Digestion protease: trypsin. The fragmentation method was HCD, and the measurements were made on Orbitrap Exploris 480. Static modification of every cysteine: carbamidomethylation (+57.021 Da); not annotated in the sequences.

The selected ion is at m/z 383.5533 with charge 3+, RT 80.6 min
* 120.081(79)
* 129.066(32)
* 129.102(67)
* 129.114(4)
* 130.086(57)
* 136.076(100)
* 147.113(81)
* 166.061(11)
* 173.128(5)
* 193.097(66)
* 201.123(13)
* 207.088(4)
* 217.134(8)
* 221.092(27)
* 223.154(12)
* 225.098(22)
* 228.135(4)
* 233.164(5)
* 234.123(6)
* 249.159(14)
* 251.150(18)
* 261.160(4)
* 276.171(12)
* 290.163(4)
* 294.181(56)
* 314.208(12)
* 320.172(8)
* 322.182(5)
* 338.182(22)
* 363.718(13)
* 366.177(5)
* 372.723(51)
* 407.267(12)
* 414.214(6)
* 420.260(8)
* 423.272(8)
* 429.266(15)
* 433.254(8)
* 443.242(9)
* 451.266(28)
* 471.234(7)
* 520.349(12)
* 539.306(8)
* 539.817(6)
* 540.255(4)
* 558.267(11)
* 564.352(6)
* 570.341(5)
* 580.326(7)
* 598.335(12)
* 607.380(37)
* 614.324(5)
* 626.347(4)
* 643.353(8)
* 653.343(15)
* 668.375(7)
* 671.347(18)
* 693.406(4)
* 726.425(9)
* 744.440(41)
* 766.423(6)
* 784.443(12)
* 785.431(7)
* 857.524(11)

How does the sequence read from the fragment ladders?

The precursor, m/z 383.5533 with charge state 3+, has neutral mass 1147.638 Da.

For the y series, read from the C-terminus and start from water plus a proton (19.018):
y1 147.113: +128.095 = K
y2 294.181: +147.068 = F
y3 407.267: +113.086 = L/I
y4 520.349: +113.082 = L/I
y5 607.380: +87.031 = S
y6 744.440: +137.060 = H
y7 857.524: +113.084 = L/I
Mass difference, last y ion to MH+: 291.12 = a gap (could be Q + Y, in either order)

Partial sequence: (291.12 Da)LHSLLFK. L is written for L/I.

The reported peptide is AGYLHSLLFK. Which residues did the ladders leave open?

291.12: AGY, 291.122 by calculation
Whole peptide: calculated 1147.639 Da, measured 1147.638.

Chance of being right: 99%
Assignments: 147.113 y(1) | 294.181 y(2) | 407.267 y(3) | 520.349 y(4) | 607.380 y(5) | 744.440 y(6) | 372.723 y(6)++ | 857.524 y(7) | 429.266 y(7)++ | 539.306 y(9)++ | 129.066 b(2) | 129.102 y(1)-H2O | 130.086 y(1)-NH3 | 276.171 y(2)-H2O | 726.425 y(6)-H2O | 363.718 y(6)-H2O++ | 420.260 y(7)-H2O++ | 173.128 internal SL-CO | 193.097 internal GY-CO | 201.123 internal SL | 207.088 internal HS-H2O | 221.092 internal GY | 223.154 internal LH-CO | 225.098 internal HS | 233.164 internal LF-CO | 251.150 internal LH | 261.160 internal LF | 314.208 internal SLL | 320.172 internal LHS-H2O | 338.182 internal LHS | 414.214 internal YLH | 451.266 internal LHSL | 471.234 internal GYLH | 120.081 imm F | 136.076 imm Y